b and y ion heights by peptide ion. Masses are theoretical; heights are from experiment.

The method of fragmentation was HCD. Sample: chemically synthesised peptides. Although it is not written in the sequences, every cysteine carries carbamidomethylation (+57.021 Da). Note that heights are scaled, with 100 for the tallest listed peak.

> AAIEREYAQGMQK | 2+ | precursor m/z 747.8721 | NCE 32
147.1128 40 y1
256.1656 5 b3
275.1714 45 y2
406.2119 15 y3
463.2333 55 y4
516.7591 10 b9^2
541.3093 10 b5
545.2698 35 b10^2
555.7717 15 y9^2
591.2919 15 y5
662.3290 20 y6
670.3519 15 b6
676.8350 10 y11^2
712.3536 10 y12^2
825.3923 10 y7
833.4152 35 b7
904.4523 50 b8
954.4349 10 y8
1032.5109 75 b9
1089.5323 95 b10
1220.5729 100 b11
1239.5786 10 y10
1348.6315 45 b12

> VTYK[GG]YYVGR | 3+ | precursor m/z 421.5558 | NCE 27
166.1080 3 y3^2
175.1190 12 y1
201.1234 28 b2
232.1404 54 y2
247.6397 5 y4^2
303.6659 3 b4^2
331.2088 93 y3
450.2403 17 y6^2
494.2722 90 y4
516.2635 2 b7^2
531.7720 30 y7^2
582.2958 11 y8^2
606.3246 7 b4
657.3355 100 y5
769.3879 9 b5
899.4734 24 y6
932.4512 5 b6

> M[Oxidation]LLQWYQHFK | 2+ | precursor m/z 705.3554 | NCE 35
147.1128 15 y1
261.1267 100 b2
294.1812 39 y2
374.2108 87 b3
431.2401 79 y3
454.7243 1 y6^2
502.2694 11 b4
518.7536 1 y7^2
559.2987 23 y4
575.2957 6 y8^2
631.8376 1 y9^2
688.3487 5 b5
722.3621 52 y5
851.4120 1 b6
908.4413 77 y6
979.4706 3 b7
1036.4999 39 y7
1116.5295 1 b8
1149.5840 57 y8
1262.6681 5 y9